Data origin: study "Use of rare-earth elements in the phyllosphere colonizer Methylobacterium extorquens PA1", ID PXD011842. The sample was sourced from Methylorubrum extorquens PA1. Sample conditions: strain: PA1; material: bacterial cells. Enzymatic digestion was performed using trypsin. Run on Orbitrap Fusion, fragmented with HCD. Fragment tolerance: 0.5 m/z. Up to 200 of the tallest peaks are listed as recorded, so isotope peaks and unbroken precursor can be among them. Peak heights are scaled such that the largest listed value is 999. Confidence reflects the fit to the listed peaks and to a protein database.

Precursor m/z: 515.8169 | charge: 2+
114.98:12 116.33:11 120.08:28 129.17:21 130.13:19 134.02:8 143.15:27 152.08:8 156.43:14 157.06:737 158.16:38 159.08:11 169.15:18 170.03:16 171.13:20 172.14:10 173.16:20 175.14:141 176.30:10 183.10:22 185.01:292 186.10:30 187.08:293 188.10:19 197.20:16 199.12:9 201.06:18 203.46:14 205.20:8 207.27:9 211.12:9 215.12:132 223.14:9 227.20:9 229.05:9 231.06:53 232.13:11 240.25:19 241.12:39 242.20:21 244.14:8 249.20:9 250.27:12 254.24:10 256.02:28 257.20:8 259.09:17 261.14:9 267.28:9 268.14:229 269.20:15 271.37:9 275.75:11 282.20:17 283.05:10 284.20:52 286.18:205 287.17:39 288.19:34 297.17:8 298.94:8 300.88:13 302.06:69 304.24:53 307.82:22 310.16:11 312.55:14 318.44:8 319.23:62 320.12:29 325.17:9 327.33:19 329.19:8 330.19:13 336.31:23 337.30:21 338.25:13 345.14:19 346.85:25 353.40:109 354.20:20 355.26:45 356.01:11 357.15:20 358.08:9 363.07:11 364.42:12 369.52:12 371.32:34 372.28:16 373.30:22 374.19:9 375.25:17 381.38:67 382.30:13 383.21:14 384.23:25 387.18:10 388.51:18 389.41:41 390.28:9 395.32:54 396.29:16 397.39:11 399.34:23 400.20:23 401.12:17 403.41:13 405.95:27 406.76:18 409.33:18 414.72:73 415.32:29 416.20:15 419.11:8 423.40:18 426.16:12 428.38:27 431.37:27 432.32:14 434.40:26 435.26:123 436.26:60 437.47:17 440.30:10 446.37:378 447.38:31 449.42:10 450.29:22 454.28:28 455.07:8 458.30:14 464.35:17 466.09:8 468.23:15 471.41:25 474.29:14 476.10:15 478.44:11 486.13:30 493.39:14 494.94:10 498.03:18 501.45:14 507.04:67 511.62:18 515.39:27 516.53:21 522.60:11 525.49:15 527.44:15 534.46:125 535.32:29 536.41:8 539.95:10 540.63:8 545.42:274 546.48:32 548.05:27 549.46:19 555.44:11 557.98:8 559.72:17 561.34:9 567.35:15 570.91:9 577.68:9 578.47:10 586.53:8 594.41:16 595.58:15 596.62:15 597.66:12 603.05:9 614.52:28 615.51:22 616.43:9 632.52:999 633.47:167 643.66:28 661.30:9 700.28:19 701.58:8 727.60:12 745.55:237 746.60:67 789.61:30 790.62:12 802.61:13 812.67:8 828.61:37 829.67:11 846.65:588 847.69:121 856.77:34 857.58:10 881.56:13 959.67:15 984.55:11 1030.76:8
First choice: AITLSVGTIR
Confidence: 99%
Calculated monoisotopic mass: 1029.6182 Da; Bond coverage: 7 of 9; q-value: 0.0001; Observed mass: 1029.619 Da; Stretches of unproven order: A1-I2, T8-I9
Annotation:
157.06 → a2
175.14 → y1
185.01 → b2
268.14 → b3-H2O
286.18 → b3
381.38 → b4-H2O
382.30 → b4-H2O iso1
389.41 → y3
390.28 → y3 iso1
399.34 → b4
428.38 → y4-H2O
446.37 → y4
447.38 → y4 iso1
545.42 → y5
546.48 → y5 iso1
632.52 → y6
633.47 → y6 iso1
745.55 → y7
746.60 → y7 iso1
846.65 → y8
847.69 → y8 iso1
856.77 → b9
857.58 → b9 iso1